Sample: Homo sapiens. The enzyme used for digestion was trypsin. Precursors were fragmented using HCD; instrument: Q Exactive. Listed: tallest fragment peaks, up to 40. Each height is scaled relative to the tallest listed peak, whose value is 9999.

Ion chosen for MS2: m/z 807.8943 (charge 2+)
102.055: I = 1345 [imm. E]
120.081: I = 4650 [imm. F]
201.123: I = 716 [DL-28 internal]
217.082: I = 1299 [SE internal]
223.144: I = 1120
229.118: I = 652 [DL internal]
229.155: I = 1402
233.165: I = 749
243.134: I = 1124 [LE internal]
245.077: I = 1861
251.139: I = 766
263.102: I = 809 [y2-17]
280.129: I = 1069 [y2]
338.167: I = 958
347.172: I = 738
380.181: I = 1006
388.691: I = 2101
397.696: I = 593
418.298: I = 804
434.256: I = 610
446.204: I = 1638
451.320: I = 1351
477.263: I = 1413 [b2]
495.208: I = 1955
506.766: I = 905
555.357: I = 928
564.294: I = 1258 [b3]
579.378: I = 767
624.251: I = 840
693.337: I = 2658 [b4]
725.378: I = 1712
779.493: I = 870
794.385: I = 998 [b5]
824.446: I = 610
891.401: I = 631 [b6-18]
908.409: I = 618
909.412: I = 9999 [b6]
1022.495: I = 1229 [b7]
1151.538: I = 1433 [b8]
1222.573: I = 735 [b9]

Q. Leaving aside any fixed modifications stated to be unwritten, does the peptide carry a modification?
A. Yes, list a TMTpro tag on the N-terminus.

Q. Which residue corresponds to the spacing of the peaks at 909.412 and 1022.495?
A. A difference of 113.083 is observed; it matches leucine or isoleucine (L/I), residue mass 113.084.

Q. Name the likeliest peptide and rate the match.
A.
- (+304.21)-GDSETDLEALFN | secure

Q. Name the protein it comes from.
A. Transcriptional coactivator YAP1 (YAP1, P46937), residues 59 to 70.